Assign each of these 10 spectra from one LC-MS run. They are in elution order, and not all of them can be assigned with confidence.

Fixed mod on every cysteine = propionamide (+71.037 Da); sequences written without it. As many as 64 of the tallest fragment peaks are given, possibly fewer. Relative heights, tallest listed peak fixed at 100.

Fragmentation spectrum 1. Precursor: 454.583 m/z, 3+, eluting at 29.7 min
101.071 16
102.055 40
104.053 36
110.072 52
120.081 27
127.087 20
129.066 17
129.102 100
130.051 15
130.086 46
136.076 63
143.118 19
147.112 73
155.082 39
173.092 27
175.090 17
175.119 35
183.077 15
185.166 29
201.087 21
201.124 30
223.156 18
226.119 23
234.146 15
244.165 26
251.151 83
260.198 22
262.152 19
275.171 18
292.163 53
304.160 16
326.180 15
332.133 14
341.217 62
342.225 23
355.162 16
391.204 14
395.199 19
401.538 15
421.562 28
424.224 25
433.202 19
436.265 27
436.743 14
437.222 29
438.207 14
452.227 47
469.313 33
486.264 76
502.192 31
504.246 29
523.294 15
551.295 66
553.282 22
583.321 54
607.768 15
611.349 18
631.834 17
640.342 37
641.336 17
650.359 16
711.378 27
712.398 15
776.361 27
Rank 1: SGAHVVVAGPPNAGK with an M+1 precursor
Certainty: almost certain, 99%
Could also be: none
Formula: C59H97N19O18; Taxon: Bos taurus; Order not fixed by the main ion series: S1-V5, P11-N12, A13-G14
Peaks accounted for: 147.112 y1; 275.171 y3; 486.264 y5; 583.321 y6; 292.163 y6 2+; 640.342 y7; 711.378 y8; 452.227 b5; 551.295 b6; 650.359 b7; 129.102 y1-H2O; 130.086 y1-NH3; 226.119 int(AGP); 110.072 imm H

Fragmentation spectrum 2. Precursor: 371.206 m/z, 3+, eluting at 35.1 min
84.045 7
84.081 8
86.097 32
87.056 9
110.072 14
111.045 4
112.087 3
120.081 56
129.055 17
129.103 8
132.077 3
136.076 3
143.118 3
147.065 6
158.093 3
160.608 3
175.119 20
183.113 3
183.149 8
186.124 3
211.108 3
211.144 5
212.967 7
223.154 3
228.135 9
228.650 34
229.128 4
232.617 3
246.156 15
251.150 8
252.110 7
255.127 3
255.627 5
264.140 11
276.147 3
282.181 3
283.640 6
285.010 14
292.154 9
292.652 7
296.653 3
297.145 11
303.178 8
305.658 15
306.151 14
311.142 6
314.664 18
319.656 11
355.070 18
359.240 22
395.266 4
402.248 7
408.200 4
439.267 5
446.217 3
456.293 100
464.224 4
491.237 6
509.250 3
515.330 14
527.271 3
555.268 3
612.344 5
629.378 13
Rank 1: [+27.9949]-KHNFTPLAR
Certainty: less likely, 30%
Could also be: K[+27.9949]HNFTPLAR, less likely, 10%
Positional isomers that this scan does not fully resolve.
Peaks accounted for for the first candidate: 175.119 y1; 246.156 y2; 359.240 y3; 456.293 y4; 228.650 y4 2+; 408.200 b3; 555.268 b4; 158.093 y1-NH3; 229.128 y2-NH3; 439.267 y4-NH3; 276.147 b2-H2O; 319.656 b5-H2O 2+; 129.103 a1; 527.271 a4; 183.149 int(PL-CO); 211.144 int(PL); 252.110 int(HN); 282.181 int(PLA); 84.081 imm K-NH3; 86.097 imm L/I; 87.056 imm N; 110.072 imm H; 112.087 imm R-NH3; 120.081 imm F

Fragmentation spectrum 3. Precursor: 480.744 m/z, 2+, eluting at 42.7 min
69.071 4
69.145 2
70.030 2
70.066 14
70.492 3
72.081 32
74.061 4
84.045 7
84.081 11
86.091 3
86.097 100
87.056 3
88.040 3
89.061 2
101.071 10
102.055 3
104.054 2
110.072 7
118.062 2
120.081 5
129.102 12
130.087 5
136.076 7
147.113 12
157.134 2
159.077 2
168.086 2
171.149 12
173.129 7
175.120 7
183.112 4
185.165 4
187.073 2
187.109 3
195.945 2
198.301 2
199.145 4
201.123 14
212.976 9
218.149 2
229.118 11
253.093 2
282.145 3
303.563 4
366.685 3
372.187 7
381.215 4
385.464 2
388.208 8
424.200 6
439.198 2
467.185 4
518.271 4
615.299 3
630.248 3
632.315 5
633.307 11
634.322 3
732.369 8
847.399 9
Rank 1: IDVDHYAK
Certainty: almost certain, 99%
Could also be: none
Formula: C43H65N11O14; Taxon: Bos taurus; Cleavage: one end was not made by the enzyme; Order not fixed by the main ion series: V3-D4
Peaks accounted for: 147.113 y1; 218.149 y2; 381.215 y3; 518.271 y4; 732.369 y6; 366.685 y6 2+; 847.399 y7; 424.200 y7 2+; 229.118 b2; 129.102 y1-H2O; 130.087 y1-NH3; 201.123 a2; 253.093 int(DH); 467.185 int(DVDH); 72.081 imm V; 84.081 imm K-NH3; 86.097 imm L/I; 88.040 imm D; 110.072 imm H; 136.076 imm Y

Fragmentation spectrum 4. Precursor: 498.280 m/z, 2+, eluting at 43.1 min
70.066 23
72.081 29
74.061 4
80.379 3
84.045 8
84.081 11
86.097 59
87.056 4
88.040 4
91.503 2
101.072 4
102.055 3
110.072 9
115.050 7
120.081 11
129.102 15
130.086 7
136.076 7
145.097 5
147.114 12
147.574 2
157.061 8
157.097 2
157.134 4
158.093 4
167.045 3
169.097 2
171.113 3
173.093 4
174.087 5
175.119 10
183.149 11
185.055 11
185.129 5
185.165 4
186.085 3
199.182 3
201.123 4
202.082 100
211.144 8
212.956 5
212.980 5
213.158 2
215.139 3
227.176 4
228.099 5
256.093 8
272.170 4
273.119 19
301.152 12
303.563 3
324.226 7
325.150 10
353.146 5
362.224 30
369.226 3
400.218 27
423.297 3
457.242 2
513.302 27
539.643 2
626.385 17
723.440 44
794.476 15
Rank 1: SNAPILVD[-18.0106]GK
Certainty: highly likely, 85%
Could also be: none
Formula: C44H74N12O14; Taxon: Bos taurus; Order not fixed by the main ion series: S1-N2, D8-G9
Peaks accounted for: 147.114 y1; 301.152 y3; 400.218 y4; 513.302 y5; 626.385 y6; 723.440 y7; 362.224 y7 2+; 794.476 y8; 202.082 b2; 273.119 b3; 129.102 y1-H2O; 130.086 y1-NH3; 185.055 b2-NH3; 256.093 b3-NH3; 353.146 b4-NH3; 174.087 a2; 169.097 int(AP); 183.149 int(PI-CO); 185.165 int(LV-CO); 199.182 int(IL-CO); 211.144 int(PI); 213.158 int(LV); 227.176 int(IL); 324.226 int(PIL); 423.297 int(PILV); 70.066 imm P; 72.081 imm V; 84.081 imm K-NH3; 86.097 imm L/I; 87.056 imm N

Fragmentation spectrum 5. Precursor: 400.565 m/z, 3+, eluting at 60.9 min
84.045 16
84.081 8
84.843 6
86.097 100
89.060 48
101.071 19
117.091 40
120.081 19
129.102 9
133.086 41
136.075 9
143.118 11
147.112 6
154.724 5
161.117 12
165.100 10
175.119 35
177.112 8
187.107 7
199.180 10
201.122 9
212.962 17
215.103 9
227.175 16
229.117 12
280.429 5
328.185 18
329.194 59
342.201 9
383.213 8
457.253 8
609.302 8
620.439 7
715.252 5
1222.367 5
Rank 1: VDLLLSTQPGR with an M+1 precursor
Certainty: almost certain, 99%
Could also be: none
Formula: C52H91N15O17; Taxon: Bos taurus; Order not fixed by the main ion series: V1-D2, L4-T7, P9-G10
Peaks accounted for: 175.119 y1; 329.194 y3; 165.100 y3 2+; 457.253 y4; 215.103 b2; 328.185 b3; 187.107 a2; 342.201 int(DLL); 84.045 imm Q-NH3; 86.097 imm L/I; 101.071 imm Q

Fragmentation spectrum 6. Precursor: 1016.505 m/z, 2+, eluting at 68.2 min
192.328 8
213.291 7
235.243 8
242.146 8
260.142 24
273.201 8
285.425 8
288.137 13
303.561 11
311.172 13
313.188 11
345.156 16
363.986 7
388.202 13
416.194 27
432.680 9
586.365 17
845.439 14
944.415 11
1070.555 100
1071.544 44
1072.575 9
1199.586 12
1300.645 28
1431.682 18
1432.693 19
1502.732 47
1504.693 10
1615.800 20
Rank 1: CIGAIAMTEPGAGSDLQGIR with an M+1 precursor
Certainty: almost certain, 99%
Could also be: none
Formula: C84H143N25O29S2; Taxon: Bos taurus; Order not fixed by the main ion series: C1-I2, P10-A12, G13-D15, L16-R20
Peaks accounted for: 586.365 y5; 845.439 y8; 1070.555 y11; 1199.586 y12; 1300.645 y13; 1431.682 y14; 1502.732 y15; 1615.800 y16; 288.137 b2; 345.156 b3; 416.194 b4; 260.142 a2; 388.202 a4; 242.146 int(LQ); 313.188 int(GAIA); 1432.693 y14 isotope

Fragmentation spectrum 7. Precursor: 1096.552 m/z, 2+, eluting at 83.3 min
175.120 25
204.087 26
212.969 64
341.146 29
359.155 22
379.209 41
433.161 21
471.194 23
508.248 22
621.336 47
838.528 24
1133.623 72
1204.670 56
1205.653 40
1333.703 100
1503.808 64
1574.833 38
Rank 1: ETQEEAGIEAGQLTIIEGFR with an M+1 precursor
Certainty: almost certain, 99%
Could also be: none
Formula: C94H151N25O35; Taxon: Bos taurus; Order not fixed by the main ion series: E1-Q3, G7-I8, G11-I15, G18-F19
Peaks accounted for: 175.120 y1; 379.209 y3; 508.248 y4; 621.336 y5; 1133.623 y10; 1204.670 y11; 1333.703 y12; 1503.808 y14; 1574.833 y15; 359.155 b3; 341.146 b3-H2O

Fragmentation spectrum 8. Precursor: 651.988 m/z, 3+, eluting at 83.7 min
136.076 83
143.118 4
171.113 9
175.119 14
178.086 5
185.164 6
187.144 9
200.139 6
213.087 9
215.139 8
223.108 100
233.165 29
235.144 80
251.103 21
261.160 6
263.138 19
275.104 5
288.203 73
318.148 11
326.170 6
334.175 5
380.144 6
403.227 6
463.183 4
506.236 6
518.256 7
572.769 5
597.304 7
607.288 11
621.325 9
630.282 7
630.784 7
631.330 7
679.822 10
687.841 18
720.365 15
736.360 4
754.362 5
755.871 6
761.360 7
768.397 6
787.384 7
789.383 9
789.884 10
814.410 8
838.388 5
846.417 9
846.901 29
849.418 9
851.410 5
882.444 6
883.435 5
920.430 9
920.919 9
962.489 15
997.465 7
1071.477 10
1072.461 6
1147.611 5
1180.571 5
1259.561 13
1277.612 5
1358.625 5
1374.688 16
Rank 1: YVAVM[+15.9949]PPHIGDHPLTGAY
Certainty: highly likely, 90%
Could also be: none
Formula: C90H132N22O25S; Taxon: Bos taurus; Cleavage: one end was not made by the enzyme; Order not fixed by the main ion series: Y1-V2, H8-H12, P13-G16, A17-Y18
Peaks accounted for: 621.325 y6; 1180.571 y11; 1277.612 y12; 1374.688 y13; 687.841 y13 2+; 761.360 y14 2+; 846.417 y16 2+; 263.138 b2; 334.175 b3; 851.410 b16 2+; 814.410 y16-CH4SO 2+; 235.144 a2; 318.148 int(AVM[+15.9949]); 136.076 imm Y
Apparently also in the isolation window: LFDSNNDGKLELTEMAR, 3+, precursor 651.65. Ions: 175.119 y1; 261.160 b2; 506.236 y4; 607.288 y5; 720.365 y6; 962.489 y8; 1147.611 y10

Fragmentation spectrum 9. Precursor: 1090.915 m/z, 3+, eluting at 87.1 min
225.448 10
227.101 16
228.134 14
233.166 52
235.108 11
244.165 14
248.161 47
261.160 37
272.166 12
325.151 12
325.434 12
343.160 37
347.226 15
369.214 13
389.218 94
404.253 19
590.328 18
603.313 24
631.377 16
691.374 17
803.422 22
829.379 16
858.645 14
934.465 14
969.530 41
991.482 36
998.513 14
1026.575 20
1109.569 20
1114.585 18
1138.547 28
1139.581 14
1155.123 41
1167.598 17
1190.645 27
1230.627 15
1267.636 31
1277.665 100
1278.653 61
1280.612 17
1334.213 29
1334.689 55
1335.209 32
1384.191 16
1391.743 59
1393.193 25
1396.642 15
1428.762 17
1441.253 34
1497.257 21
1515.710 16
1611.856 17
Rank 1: FIQVDICAEELGNNVRPAVTLLGDVNAVTK with an M+1 precursor
Certainty: highly likely, 90%
Could also be: none
Formula: C143H237N39O46S; Taxon: Bos taurus; Order not fixed by the main ion series: F1-I2, V4-D5, E9-L11, G12-L22, G23-D24, V25-A27, T29-K30
Peaks accounted for: 248.161 y2; 347.226 y3; 631.377 y6; 803.422 y8; 969.530 y19 2+; 1155.123 y22 2+; 1190.645 y23 2+; 1277.665 y24 2+; 1334.213 y25 2+; 1441.253 y27 2+; 261.160 b2; 389.218 b3; 603.313 b5; 233.166 a2; 228.134 int(QV); 343.160 int(QVD); 369.214 int(PAVT)

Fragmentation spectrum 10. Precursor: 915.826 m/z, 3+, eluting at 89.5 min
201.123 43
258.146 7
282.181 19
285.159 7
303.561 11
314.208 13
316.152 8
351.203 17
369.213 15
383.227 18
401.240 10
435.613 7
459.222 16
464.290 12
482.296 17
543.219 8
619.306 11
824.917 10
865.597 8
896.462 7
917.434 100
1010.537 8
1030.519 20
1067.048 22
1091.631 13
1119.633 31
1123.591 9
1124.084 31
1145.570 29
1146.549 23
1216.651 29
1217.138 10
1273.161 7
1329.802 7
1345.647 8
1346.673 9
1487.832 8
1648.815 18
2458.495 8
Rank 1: not identified

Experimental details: Material from Bos taurus was analysed. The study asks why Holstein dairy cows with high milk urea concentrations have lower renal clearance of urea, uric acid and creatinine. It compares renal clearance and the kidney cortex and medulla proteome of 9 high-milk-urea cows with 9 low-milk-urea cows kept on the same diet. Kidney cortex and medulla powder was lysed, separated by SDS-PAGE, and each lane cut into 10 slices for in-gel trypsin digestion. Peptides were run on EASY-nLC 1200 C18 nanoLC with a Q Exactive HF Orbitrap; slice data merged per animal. Sample conditions: strain: German Holstein; material: kidney cortex and medulla; medium: total mixed ration, 15% crude protein. Protein cleavage by trypsin. MS instrument: Q Exactive HF.